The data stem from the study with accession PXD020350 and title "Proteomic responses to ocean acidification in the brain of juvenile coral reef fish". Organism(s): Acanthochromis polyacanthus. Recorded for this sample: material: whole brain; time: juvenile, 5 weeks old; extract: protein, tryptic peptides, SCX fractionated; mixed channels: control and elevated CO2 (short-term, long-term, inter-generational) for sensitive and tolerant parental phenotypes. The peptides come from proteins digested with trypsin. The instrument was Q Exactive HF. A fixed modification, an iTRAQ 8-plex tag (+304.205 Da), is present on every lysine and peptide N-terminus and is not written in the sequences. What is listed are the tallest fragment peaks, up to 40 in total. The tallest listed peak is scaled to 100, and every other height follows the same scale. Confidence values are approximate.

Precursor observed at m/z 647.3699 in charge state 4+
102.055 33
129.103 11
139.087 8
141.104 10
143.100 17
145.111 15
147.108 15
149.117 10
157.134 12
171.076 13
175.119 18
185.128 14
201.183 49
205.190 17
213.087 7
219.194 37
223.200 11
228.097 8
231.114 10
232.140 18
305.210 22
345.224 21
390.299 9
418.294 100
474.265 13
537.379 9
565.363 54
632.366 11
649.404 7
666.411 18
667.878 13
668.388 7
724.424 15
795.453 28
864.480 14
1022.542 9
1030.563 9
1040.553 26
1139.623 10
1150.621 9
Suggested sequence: LFTESTGVLALEDKELGR
Confidence: confident, 99%
PTMs: only the fixed ones | Elemental formula: C101[13C]14H192N28[15N]2O36 | Calculated mass: 2585.4526 Da | Bonds covered: 13 of 17 | Residues the ladder does not order: S5-G7, E12-K14
Peak labels:
Imm-E 102.055
internal LA-CO 157.134
y1 175.119
internal LA 185.128
y2 232.140
cleaved tag 305.210
y3 345.224
a1 390.299
b1 418.294
y4 474.265
b2 565.363
y8++ 632.366
b3 666.411
y9++ 667.878
y10++ 724.424
b4 795.453
b5-H2O 864.480
b7-H2O 1022.542
b7 1040.553
b8 1139.623
y7 1150.621